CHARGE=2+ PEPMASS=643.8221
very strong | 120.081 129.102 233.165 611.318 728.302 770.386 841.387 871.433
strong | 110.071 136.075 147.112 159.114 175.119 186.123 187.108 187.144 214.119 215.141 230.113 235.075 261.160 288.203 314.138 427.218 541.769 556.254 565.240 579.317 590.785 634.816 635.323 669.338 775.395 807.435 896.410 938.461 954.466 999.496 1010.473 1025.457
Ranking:
- VSTQTTLSM[+15.9949]FR	secure, 99%
Modified residues: oxidation on M9
Formula: C54H91N15O19S
Mass error: -3.1 ppm
Explained intensity: 40%
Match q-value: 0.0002
Ions assigned: 871.433 -> y7 | 120.081 -> imm(F) | 770.386 -> y6 | 999.496 -> y8 | 541.769 -> y9-H2O++ | 556.254 -> y4 | 635.323 -> prec-H2O++ iso1 | 669.338 -> y5 | 175.119 -> y1 | 187.108 -> b2 | 807.435 -> y7-CH4SO | 427.218 -> y7-H2O++ | 634.816 -> prec-H2O++ | 159.114 -> a2
Probably co-isolated: ETTLLYTC[+57.0215]ER/2 at m/z 643.31, with 565.240 -> y4 | 728.302 -> y5 | 841.387 -> y6 | 954.466 -> y7

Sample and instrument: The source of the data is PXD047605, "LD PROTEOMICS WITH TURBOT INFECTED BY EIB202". Species: Scophthalmus maximus. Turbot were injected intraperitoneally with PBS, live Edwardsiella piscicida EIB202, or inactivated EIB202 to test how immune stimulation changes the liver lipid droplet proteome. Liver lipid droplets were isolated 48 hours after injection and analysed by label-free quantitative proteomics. Conditions of this sample: material: liver lipid droplets; time: 48 hours post-injection; treatment: PBS injection (control). The protease used was trypsin. Mass spectrometer Q Exactive HF, fragmentation HCD.